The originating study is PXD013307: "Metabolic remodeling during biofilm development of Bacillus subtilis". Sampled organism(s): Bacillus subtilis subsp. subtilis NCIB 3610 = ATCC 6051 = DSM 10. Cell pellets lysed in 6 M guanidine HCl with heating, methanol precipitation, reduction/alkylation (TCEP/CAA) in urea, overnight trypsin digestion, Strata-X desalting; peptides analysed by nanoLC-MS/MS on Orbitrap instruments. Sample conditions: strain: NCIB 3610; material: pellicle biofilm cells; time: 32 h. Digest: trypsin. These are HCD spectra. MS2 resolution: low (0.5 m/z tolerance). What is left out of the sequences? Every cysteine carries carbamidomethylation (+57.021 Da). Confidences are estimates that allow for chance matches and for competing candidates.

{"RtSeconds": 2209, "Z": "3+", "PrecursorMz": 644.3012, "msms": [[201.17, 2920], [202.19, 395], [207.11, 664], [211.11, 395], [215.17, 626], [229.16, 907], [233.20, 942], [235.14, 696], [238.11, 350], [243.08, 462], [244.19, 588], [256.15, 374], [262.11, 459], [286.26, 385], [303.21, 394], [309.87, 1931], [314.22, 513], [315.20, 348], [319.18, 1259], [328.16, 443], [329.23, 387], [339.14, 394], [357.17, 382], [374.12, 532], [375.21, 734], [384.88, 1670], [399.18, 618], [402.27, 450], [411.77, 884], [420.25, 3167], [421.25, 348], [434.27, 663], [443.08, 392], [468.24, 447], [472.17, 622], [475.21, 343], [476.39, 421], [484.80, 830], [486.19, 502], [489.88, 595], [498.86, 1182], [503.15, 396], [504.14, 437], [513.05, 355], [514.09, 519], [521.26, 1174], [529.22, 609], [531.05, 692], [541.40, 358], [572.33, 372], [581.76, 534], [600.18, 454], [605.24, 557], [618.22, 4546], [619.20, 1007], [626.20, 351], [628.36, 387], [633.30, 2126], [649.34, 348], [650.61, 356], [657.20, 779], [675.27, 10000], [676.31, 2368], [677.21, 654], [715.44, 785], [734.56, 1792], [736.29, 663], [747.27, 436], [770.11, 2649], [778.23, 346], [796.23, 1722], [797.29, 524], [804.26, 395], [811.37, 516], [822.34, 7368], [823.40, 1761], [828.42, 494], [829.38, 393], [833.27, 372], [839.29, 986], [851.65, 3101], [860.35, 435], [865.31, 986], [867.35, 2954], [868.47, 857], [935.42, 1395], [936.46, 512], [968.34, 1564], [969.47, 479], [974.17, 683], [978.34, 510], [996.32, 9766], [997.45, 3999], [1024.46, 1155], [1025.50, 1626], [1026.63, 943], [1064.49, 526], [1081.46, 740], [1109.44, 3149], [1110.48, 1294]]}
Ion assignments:
* 262.11 = y2
* 319.18 = y3
* 420.25 = y4
* 521.26 = y5
* 618.22 = y6
* 309.87 = y6++
* 675.27 = y7
* 822.34 = y8
* 411.77 = y8++
* 935.42 = y9
* 468.24 = y9++
* 1064.49 = y10
* 375.21 = b3
* 633.30 = b5
* 796.23 = b6
* 867.35 = b7
* 996.32 = b8
* 498.86 = b8++
* 1109.44 = b9
* 503.15 = y5-H2O
* 357.17 = b3-H2O
* 486.19 = b4-H2O
* 778.23 = b6-H2O
* 978.34 = b8-H2O
* 839.29 = a7
* 421.25 = y4 iso1
* 619.20 = y6 iso1
* 676.31 = y7 iso1
* 797.29 = b6 iso1
* 823.40 = y8 iso1
* 868.47 = b7 iso1
* 936.46 = y9 iso1
* 997.45 = b8 iso1
* 1110.48 = b9 iso1
Proposed peptide: MSREEYAELFGPTTGDK [99%]
Theoretical neutral mass: 1929.8778 Da
Precursor mass error: +2.0 ppm
Share of listed intensity explained: 60%
Bonds covered: 12 of 16
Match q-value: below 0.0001
Source protein: Urease subunit alpha (ureC, P77837)
Residues: 3-19